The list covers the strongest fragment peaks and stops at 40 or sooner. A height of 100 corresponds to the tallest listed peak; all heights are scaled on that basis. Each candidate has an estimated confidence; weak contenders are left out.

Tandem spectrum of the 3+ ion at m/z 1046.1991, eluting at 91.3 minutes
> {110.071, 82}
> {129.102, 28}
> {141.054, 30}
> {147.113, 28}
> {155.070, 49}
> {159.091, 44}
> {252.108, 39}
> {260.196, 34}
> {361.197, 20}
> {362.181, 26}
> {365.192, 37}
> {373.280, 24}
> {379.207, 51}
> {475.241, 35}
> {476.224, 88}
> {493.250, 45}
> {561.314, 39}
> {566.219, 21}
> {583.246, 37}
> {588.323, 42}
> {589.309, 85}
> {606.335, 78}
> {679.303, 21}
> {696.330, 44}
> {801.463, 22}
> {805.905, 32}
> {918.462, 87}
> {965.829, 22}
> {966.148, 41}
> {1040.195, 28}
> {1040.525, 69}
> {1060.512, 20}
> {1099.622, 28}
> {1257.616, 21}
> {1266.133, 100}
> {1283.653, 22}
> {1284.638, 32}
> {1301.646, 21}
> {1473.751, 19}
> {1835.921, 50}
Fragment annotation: 147.113 [y1 +K], 260.196 [y2 +L], 373.280 [y3 +L], 801.463 [y6 +QNW], 1099.622 [y9 +AQV], 1473.751 [y12 +C[+57.0215]DV], 805.905 [y13^2+ +H], 1835.921 [y15 +PQ], 918.462 [y15^2+], 1266.133 [y21^2+], 379.207 [b3 +QLH], 493.250 [b4 +N], 606.335 [b5 +I], 1060.512 [b9], 1301.646 [b11 +QI], 129.102 [y1-H2O], 1257.616 [y21-NH3^2+], 361.197 [b3-H2O], 362.181 [b3-NH3], 475.241 [b4-H2O], 476.224 [b4-NH3], 588.323 [b5-H2O], 589.309 [b5-NH3], 1283.653 [b11-H2O], 1284.638 [b11-NH3], 1040.195 [prec-H2O^3+], 1040.525 [prec-NH3^3+], 252.108 [int HN], 365.192 [int LHN], 583.246 [int PENNQ], 696.330 [int PENNQI], 110.071 [immonium H], 159.091 [immonium W]
Peptide matches:
1. QLHNIPENNQIPQHC[+57.0215]DVAQVQNWLLK, 0.90
Calculated mass: 3135.5672 Da
Explained intensity: 86%
Cleavages seen: 12 of 25
Taxon: Homo sapiens

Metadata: The sample was sourced from Homo sapiens. Sample details: material: ejaculated spermatozoa. The protease here was trypsin. Fragmented using HCD.